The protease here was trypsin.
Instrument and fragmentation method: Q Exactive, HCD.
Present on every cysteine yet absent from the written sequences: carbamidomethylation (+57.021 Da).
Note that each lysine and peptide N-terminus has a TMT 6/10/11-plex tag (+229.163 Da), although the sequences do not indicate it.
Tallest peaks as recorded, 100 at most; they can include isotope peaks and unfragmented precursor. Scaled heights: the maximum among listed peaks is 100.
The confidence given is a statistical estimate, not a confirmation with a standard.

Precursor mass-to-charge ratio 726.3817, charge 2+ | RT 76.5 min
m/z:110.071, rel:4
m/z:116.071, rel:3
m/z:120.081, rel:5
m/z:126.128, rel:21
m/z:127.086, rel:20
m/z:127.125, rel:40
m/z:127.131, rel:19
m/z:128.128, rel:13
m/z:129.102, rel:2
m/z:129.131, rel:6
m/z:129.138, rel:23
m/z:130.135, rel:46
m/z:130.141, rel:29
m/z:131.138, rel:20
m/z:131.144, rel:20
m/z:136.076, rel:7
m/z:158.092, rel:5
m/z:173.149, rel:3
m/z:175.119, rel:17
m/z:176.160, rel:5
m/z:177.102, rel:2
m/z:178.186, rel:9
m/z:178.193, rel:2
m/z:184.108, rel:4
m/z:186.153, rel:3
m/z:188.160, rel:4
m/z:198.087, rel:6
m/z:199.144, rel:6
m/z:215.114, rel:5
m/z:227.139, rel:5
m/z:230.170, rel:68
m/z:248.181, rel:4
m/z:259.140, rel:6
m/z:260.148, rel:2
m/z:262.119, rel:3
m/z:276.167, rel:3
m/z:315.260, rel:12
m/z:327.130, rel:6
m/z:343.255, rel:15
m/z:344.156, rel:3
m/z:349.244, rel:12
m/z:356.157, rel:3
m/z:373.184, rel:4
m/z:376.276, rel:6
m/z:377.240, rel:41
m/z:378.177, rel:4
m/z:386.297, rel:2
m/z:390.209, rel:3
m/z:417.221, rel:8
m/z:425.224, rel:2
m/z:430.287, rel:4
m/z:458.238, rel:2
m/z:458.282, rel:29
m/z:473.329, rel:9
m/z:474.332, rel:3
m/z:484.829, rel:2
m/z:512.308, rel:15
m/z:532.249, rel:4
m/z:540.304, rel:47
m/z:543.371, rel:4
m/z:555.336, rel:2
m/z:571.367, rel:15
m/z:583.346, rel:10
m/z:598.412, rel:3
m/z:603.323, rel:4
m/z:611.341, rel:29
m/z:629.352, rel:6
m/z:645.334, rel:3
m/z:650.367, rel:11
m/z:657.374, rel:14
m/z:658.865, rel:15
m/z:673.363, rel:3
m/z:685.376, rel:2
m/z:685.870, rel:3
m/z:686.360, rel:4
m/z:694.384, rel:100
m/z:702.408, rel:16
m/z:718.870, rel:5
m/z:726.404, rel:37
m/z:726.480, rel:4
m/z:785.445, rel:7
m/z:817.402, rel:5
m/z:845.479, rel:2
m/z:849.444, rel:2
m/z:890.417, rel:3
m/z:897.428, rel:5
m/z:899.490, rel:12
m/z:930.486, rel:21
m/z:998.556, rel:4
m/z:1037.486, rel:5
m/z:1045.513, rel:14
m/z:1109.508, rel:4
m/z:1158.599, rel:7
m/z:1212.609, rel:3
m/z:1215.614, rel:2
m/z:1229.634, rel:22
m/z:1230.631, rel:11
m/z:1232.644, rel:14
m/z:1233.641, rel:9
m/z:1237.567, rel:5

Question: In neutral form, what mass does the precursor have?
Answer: The calculation (m/z − 1.00728) × 2 returns 1450.749 Da.

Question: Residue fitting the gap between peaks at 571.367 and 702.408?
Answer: For a gap of 131.041, the match is methionine (M), with residue mass 131.040.

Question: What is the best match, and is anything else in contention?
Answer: LDLMM[+15.9949]NVNTR (almost certain)

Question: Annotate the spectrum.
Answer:
- reporter ion, 126.128
- reporter ion, 127.125
- reporter ion, 127.131
- reporter ion, 128.128
- reporter ion, 129.131
- reporter ion, 129.138
- reporter ion, 130.135
- reporter ion, 130.141
- reporter ion, 131.138
- reporter ion, 131.144
- y1-NH3, 158.092
- y1, 175.119
- tag ion, 230.170
- y2-NH3, 259.140
- y2, 276.167
- a1, 315.260
- b1, 343.255
- y3-NH3, 373.184
- y3, 390.209
- a2, 430.287
- b2, 458.282
- a3, 543.371
- b3, 571.367
- y5, 603.323
- y6-CH4SO, 686.360
- p-CH4SO++, 694.384
- b4, 702.408
- b5-CH4SO, 785.445
- y7-CH4SO, 817.402
- b5, 849.444
- b6-CH4SO, 899.490
- y8-CH4SO, 930.486
- b7-CH4SO, 998.556
- y9-CH4SO, 1045.513
- y9, 1109.508

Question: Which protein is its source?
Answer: Hydroxysteroid dehydrogenase-like protein 2 (HSDL2, Q6YN16), residues 118 to 127.